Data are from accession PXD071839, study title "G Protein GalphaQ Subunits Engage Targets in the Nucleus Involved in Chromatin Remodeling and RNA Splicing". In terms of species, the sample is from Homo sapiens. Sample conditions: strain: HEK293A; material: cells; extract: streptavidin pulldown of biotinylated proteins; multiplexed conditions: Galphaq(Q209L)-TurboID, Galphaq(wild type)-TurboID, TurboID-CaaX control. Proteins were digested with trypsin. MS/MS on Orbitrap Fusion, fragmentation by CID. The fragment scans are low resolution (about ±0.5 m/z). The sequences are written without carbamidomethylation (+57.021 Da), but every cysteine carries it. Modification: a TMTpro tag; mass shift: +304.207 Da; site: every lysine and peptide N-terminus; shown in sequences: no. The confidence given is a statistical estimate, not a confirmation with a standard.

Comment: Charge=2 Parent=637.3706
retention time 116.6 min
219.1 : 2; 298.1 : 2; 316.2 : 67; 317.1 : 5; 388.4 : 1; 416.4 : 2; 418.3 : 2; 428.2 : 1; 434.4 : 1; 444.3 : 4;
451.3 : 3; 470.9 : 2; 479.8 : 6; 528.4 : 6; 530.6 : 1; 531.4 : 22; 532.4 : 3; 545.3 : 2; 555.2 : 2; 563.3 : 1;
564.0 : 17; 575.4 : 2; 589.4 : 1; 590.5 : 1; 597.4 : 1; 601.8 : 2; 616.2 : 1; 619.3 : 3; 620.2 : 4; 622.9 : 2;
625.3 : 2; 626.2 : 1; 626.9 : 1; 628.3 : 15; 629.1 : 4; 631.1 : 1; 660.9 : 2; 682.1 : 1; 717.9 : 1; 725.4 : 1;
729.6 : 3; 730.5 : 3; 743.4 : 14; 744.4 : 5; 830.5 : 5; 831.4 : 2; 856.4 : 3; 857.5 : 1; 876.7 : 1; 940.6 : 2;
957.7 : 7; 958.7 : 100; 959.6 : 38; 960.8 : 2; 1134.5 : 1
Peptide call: IIPTTQPAE (0.99)
Error: +1.3 ppm
Share of listed intensity explained: 71%
Backbone bonds with an ion: 6 of 8
Source protein: Oxysterol-binding protein-related protein 11 (OSBPL11, Q9BXB4)
Organism: Homo sapiens
Precursor neutral mass: 1272.727 Da
What each peak is:
219.1: y2
316.2: y3
418.3: b1
444.3: y4
531.4: b2
532.4: b2 isotope
545.3: y5
729.6: b4
743.4: y7
744.4: y7 isotope
830.5: b5
831.4: b5 isotope
856.4: y8
857.5: y8 isotope
940.6: b6-H2O
958.7: b6
959.6: b6 isotope